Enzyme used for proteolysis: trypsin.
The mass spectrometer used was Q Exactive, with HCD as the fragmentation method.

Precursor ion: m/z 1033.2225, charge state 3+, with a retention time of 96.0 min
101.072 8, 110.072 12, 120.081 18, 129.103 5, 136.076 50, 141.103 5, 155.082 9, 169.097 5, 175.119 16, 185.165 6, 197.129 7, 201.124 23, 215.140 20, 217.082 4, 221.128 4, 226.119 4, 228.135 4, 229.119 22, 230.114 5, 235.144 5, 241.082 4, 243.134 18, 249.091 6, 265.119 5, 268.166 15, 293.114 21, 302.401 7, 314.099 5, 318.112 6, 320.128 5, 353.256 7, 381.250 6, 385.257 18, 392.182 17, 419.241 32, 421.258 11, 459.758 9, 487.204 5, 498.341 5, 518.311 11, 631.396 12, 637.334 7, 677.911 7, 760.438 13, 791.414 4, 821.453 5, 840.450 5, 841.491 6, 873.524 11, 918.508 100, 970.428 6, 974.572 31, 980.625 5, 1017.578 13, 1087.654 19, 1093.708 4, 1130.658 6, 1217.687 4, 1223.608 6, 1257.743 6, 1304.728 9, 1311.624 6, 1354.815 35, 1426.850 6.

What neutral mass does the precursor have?
It is 3096.646 Da, since (m/z − 1.00728) × 3 gives that value.

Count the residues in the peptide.
It has 27 residues.

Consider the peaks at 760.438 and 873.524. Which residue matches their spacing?
Difference 113.086, in line with leucine or isoleucine (L/I) (residue mass 113.084).

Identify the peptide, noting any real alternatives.
DLYEPSHGAK(gg)VLTM(ox)APGLITLEIVPFR (99%)

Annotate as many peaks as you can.
110.072  imm. H
120.081  imm. F
136.076  imm. Y
141.103  AP-CO internal
155.082  PG internal
169.097  AP internal
175.119  y1
197.129  VP internal
201.124  a2
215.140  LT internal
226.119  APG internal
229.119  b2
243.134  LE internal
249.091  TM(ox) internal
265.119  YE-CO internal
268.166  PGL internal
293.114  YE internal
320.128  TM(ox)A internal
381.250  PGLI internal
392.182  b3
419.241  y3
518.311  y4
631.396  y5
677.911  y12²⁺
760.438  y6
873.524  y7
970.428  b9
974.572  y8
1087.654  y9
1354.815  y12

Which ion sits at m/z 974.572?
m/z 974.572 = y8; the last 8 residues (TLEIVPFR), charge 1+.

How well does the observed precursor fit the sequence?
Calculation gives m/z 1033.2179, hence an error of +4.5 ppm.

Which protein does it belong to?
Bifunctional 3'-phosphoadenosine 5'-phosphosulfate synthase 1 (PAPSS1, O43252), residues 535 to 561.